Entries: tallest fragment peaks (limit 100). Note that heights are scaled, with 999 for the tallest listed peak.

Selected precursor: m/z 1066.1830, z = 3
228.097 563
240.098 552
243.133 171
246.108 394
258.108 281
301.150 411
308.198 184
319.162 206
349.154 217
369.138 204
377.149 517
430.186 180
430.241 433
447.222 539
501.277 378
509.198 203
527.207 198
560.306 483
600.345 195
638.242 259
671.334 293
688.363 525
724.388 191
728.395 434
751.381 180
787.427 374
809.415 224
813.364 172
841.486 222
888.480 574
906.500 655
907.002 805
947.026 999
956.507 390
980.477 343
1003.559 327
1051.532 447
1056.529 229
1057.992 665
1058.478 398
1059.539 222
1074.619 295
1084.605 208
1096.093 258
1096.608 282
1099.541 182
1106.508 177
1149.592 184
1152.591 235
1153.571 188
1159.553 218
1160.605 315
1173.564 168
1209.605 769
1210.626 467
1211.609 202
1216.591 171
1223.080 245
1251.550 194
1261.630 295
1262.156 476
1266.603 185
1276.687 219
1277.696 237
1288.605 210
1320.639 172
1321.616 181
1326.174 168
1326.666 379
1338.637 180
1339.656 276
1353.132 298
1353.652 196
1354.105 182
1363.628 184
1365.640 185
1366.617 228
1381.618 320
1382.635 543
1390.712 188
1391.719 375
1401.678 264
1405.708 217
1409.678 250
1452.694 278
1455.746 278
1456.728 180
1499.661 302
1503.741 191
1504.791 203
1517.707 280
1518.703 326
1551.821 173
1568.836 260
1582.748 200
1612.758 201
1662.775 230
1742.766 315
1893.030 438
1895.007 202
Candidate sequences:
* EQEGTESDEGQ[Deamidated]LPQVLEELKDLQVAPGTR [strong]
Mods: deamidation on Q11 | Calculated mass: 3195.5419 Da | Error: -4.6 ppm | Matched intensity: 26% | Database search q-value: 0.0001
Fragment ions:
- b2-H2O, 240.10
- b2, 258.11
- b3-H2O, 369.14
- y4, 430.24
- y5, 501.28
- b5-H2O, 527.21
- y6, 600.35
- y7, 728.40
- y8, 841.49
- y17 2+, 947.03
- y9, 956.51
- y18 2+, 1003.56
- y10, 1084.61
- y20 2+, 1096.61
- y21-NH3 2+, 1152.59
- y23 2+, 1262.16
- y24 2+, 1326.67
- b24-H2O 2+, 1339.66
- y26 2+, 1405.71
- b27-NH3 2+, 1452.69
- y14-NH3, 1551.82
- y14, 1568.84
- y17, 1893.03

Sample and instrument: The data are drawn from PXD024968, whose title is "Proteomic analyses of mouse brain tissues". The sample under study is from Mus musculus. The peptides result from digestion with trypsin. Run on Q Exactive HF, fragmented with HCD.